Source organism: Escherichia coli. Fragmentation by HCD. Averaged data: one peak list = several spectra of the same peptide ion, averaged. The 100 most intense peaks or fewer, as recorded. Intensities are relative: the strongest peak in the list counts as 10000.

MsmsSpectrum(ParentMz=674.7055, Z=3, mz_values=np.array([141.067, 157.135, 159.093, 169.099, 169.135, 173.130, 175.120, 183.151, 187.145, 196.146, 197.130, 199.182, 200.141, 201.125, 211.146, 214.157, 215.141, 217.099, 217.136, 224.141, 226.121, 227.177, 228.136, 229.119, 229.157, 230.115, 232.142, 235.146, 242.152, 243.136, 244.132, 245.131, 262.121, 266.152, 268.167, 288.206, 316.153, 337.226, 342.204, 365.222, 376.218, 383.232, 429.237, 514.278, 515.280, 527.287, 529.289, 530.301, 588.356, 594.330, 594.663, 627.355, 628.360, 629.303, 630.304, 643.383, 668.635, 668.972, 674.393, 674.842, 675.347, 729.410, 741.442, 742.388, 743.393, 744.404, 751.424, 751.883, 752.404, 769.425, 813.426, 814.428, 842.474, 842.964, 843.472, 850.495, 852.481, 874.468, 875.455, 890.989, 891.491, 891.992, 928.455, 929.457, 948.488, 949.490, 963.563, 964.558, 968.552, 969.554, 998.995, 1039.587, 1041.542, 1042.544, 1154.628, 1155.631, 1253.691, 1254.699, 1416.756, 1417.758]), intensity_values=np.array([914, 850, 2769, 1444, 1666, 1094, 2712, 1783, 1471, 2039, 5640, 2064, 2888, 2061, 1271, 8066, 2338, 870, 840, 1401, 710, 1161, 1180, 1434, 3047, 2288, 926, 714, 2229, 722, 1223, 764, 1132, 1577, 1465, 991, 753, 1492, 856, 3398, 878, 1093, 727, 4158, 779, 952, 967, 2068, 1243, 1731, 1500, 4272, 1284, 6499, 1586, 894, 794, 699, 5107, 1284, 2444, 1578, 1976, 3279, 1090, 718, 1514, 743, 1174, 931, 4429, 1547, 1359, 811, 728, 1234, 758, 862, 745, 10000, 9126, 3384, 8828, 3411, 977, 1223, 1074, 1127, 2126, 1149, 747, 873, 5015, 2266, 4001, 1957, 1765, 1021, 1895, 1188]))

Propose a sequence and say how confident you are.
QLPPAVYVLIDAIDTTHR
Probability correct: 99%

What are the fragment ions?
  169.099 internal-PA
  175.120 y(1)
  183.151 internal-LP-CO
  199.182 internal-LI-CO
  201.125 internal-ID-CO
  211.146 internal-LP
  214.157 a(2)
  224.141 b(2)-H2O
  227.177 internal-LI
  229.119 internal-ID
  242.152 b(2)
  266.152 internal-PPA
  268.167 internal-PAV
  342.204 internal-LID
  365.222 internal-PPAV
  514.278 y(4)
  515.280 y(4) 13C
  530.301 internal-PAVYV
  588.356 b(6)-H2O
  594.330 y(16)^3
  594.663 y(16)^3 13C
  627.355 y(11)^2
  629.303 y(5)
  630.304 y(5) 13C
  643.383 internal-PAVYVL
  741.442 a(7)
  742.388 y(6)
  743.393 y(6) 13C
  744.404 y(6) 13C2
  751.424 b(7)-H2O
  752.404 b(7)-NH3
  769.425 b(7)
  813.426 y(7)
  814.428 y(7) 13C
  850.495 b(8)-H2O
  890.989 y(16)^2
  891.491 y(16)^2 13C
  891.992 y(16)^2 13C2
  928.455 y(8)
  929.457 y(8) 13C
  963.563 b(9)-H2O
  964.558 b(9)-NH3
  1041.542 y(9)
  1042.544 y(9) 13C
  1154.628 y(10)
  1155.631 y(10) 13C
  1253.691 y(11)
  1254.699 y(11) 13C
  1416.756 y(12)
  1417.758 y(12) 13C